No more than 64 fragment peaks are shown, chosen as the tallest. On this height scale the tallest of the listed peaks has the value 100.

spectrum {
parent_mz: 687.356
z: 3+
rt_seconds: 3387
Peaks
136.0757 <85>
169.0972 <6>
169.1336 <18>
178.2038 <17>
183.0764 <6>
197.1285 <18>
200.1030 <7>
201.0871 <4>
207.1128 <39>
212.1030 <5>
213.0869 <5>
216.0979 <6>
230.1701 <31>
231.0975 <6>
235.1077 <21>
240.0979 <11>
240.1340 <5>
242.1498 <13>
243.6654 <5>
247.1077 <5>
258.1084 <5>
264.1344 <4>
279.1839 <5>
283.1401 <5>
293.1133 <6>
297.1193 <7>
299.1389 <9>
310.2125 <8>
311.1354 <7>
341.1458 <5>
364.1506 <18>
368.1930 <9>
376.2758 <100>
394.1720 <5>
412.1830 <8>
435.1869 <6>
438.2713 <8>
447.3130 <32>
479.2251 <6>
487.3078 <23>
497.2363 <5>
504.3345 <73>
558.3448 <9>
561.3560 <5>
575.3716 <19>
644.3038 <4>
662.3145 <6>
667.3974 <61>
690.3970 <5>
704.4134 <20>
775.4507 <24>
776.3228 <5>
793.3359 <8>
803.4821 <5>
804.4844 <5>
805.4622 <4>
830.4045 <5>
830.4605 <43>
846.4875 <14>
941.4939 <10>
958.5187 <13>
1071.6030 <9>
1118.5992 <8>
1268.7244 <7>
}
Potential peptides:
1. AYEAQTEPVLQYYQK[TMT6plex] | high, 99%
Modified residues: a TMT 6/10/11-plex tag on K15; Intensity explained: 67%; From protein: GTP:AMP phosphotransferase AK3, mitochondrial (Ak3, Q9WTP7); Position in protein: 175-189; Organism: Mus musculus
Annotated peaks: 136.0757 (immonium Y) | 169.1336 (int. PV-28) | 183.0764 (int. EA-18) | 197.1285 (int. PV) | 200.1030 (int. AQ) | 201.0871 (int. EA) | 207.1128 (a2) | 213.0869 (int. TE-18) | 230.1701 (cleaved tag) | 231.0975 (int. TE) | 235.1077 (b2) | 242.1498 (int. LQ) | 293.1133 (int. YE) | 310.2125 (int. PVL) | 364.1506 (b3) | 376.2758 (y1) | 435.1869 (b4) | 438.2713 (int. PVLQ) | 487.3078 (y2-17) | 504.3345 (y2) | 667.3974 (y3) | 793.3359 (b7) | 830.4605 (y4) | 941.4939 (y5-17) | 958.5187 (y5) | 1071.6030 (y6)

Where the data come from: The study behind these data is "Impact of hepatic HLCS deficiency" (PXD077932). Organism of origin: Mus musculus. The sample: run type: fraction series; material: liver; genotype: Hlcs floxed; time: 24 h fasted; tmt mix: eGFP-injected control and iCre-injected Hlcs liver knockout; fraction: 19. Proteins were proteolysed with trypsin. Setup: Orbitrap Fusion Lumos, HCD.